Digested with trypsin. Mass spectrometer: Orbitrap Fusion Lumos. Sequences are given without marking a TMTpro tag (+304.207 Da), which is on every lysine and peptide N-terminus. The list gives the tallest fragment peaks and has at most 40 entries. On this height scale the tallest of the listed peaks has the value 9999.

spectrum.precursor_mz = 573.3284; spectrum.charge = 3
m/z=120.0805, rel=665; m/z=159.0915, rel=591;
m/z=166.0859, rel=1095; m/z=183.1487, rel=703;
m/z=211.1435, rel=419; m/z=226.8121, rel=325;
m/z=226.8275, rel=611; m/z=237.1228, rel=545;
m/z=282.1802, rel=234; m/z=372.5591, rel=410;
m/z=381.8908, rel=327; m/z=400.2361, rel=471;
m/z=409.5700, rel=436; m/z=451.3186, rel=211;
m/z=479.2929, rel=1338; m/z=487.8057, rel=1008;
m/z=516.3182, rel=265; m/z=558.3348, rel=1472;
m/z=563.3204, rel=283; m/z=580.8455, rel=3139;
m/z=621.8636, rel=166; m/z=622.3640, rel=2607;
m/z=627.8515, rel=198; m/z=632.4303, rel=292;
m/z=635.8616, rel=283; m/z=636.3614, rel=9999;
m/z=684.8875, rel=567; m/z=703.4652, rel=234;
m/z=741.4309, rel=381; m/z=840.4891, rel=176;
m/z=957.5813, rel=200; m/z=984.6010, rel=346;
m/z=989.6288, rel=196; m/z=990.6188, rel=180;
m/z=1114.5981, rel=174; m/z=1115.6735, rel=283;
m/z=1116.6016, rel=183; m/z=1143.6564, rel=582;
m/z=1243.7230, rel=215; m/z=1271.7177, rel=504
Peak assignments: b8 2+ at 636.3614, b6 2+ at 479.2929, y1 at 166.0859, PL-CO internal at 183.1487, imm(F) at 120.0805, imm(W) at 159.0915, b7 at 1143.6564, b9 2+ at 684.8875, y2 at 237.1228, b8 at 1271.7177, PL internal at 211.1435, b10 2+ at 741.4309, PLA internal at 282.1802, a8 at 1243.7230, b6 at 957.5813, b8-NH3 2+ at 627.8515
Best match: LRPQTGWQPLAF
Match probability: 0.99
Modified residues: only the fixed ones
Precursor mass error: -0.1 ppm
Share of listed intensity explained: 56%
Backbone bonds with an ion: 6 of 11